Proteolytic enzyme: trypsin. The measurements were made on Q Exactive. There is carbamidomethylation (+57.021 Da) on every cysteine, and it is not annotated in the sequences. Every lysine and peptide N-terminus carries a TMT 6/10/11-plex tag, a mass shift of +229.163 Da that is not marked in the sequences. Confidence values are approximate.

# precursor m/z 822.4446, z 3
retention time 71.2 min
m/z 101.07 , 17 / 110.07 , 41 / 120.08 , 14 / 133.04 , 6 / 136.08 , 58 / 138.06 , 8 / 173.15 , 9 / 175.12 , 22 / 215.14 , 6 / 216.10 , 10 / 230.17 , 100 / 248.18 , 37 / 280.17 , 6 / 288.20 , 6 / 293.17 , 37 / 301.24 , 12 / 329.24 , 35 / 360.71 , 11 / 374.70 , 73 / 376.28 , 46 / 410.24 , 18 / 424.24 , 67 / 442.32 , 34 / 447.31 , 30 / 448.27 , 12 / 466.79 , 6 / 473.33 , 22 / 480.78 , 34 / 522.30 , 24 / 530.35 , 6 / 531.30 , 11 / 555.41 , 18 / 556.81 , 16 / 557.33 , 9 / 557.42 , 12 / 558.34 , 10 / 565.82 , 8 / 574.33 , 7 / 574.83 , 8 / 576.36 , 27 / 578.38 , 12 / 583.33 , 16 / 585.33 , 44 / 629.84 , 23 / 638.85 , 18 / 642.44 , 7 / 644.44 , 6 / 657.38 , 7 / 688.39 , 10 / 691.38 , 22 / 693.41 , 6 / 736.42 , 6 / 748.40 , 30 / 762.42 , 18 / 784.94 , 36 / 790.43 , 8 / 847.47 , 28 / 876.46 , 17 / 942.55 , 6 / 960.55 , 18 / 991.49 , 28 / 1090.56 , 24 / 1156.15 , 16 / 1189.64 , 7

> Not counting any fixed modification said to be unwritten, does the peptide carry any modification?
Yes, record deamidation on N12.

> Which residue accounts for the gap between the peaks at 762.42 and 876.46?
The spacing of 114.04 matches asparagine (N), whose residue mass is 114.04.

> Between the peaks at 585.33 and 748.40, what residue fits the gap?
Spacing 163.07 -> tyrosine (Y), residue mass 163.06.

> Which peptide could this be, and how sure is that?
FAHYVITSQVVN(+0.98)NADEAK
Confidence in the match: highly likely, 95%
Other possibilities: none close

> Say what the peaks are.
376.28 is y1; 447.31 is y2; 576.36 is y3; 691.38 is y4; 762.42 is y5; 876.46 is y6; 991.49 is y7; 1090.56 is y8; 585.33 is b3; 293.17 is b3++; 748.40 is b4; 374.70 is b4++; 847.47 is b5; 424.24 is b5++; 960.55 is b6; 480.78 is b6++; 531.30 is b7++; 638.85 is b9++; 688.39 is b10++; 558.34 is y3-H2O; 280.17 is y3-NH3++; 942.55 is b6-H2O; 522.30 is b7-H2O++; 565.82 is b8-H2O++; 629.84 is b9-H2O++; 215.14 is int. IT; 216.10 is int. SQ; 101.07 is immonium Q; 110.07 is immonium H; 120.08 is immonium F; 136.08 is immonium Y; 230.17 is tag ion